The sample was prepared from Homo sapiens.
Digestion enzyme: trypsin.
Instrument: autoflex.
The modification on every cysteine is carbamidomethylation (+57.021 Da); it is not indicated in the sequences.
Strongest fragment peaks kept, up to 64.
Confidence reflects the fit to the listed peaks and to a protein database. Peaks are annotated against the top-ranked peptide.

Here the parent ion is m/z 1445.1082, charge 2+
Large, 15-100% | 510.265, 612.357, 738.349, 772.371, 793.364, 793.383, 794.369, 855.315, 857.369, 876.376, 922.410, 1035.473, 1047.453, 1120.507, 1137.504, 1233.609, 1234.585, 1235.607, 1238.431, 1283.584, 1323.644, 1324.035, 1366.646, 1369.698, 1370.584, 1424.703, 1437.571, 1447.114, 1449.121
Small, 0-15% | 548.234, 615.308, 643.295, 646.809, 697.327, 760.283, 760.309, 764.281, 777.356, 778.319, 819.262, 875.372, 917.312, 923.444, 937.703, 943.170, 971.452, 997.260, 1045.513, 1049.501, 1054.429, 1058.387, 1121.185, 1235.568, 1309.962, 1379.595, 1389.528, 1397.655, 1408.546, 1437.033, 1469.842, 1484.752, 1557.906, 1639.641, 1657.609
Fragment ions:
  510.265 y4
  548.234 internal PGEYT
  760.283 b6
  793.364 y7
  922.410 y8
  1058.387 b10-H2O
  1120.507 y10
  1233.609 y11
  1389.528 b13-NH3
Likeliest peptide: IECQDNGDGSCAVSYLPTEPGEYTIN
Confidence in the match: low
Observed mass: 2888.202 Da